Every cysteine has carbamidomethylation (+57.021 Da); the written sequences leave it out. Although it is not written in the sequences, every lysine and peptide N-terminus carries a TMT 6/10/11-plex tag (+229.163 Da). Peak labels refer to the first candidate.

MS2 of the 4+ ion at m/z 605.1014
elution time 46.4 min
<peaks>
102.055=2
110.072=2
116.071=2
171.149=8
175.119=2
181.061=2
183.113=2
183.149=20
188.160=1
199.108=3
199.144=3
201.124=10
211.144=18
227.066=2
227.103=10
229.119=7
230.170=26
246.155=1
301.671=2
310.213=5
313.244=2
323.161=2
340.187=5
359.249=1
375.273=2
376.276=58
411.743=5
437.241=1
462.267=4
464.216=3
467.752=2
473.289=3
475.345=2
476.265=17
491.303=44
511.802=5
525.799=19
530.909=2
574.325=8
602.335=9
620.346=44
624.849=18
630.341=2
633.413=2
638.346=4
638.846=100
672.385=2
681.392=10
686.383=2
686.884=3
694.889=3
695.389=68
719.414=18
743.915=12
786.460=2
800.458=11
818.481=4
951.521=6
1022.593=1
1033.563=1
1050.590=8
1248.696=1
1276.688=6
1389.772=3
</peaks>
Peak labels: 102.055 imm E, 110.072 imm H, 171.149 int. VV-CO, 183.149 int. LP-CO, 199.108 int. PE-CO, 199.144 int. VV, 201.124 int. EV-CO, 211.144 int. LP, 227.103 int. PE, 229.119 int. EV, 230.170 whole tag, 246.155 y2^2+, 301.671 y3-H2O^2+, 310.213 int. PLV, 340.187 int. PEL, 359.249 y1-NH3, 376.276 y1, 411.743 b5^2+, 437.241 int. PELP, 467.752 b6-NH3^2+, 473.289 y2-H2O, 476.265 b6^2+, 491.303 y2, 525.799 b7^2+, 574.325 b8^2+, 602.335 y3-H2O, 620.346 y3, 638.846 b9^2+, 686.383 b10-H2O^2+, 686.884 b10-H2O^2+ 13C, 695.389 b10^2+, 719.414 y4, 743.915 b11^2+, 800.458 b12^2+, 818.481 y5, 951.521 b6, 1022.593 a7, 1033.563 b7-NH3, 1050.590 b7, 1248.696 a9, 1276.688 b9, 1389.772 b10
What it could be:
- GHRIEEVPELPLVVEDK (99%)
Chemical formula: C103[13C]8H183N25[15N]2O32
Monoisotopic mass: 2416.3732 Da
Precursor mass error: +1.4 ppm
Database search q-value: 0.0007
Protein match: Large ribosomal subunit protein uL4 (Rpl4, Q9D8E6)
Observed mass: 2416.376 Da
Residues whose order the peaks leave open: G1-E5

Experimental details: Sample: Mus musculus. The sample: strain: C57BL/6 background; material: tibialis anterior muscle; health: mixed: healthy and Duchenne muscular dystrophy models; time: 16 weeks of age; multiplexed genotypes: wild type, mdx, mdx52 (3 mice each); fraction: IEF fraction 57. Enzymatic digestion was performed using trypsin. Instrument used: Q Exactive. Fragmentation used: HCD.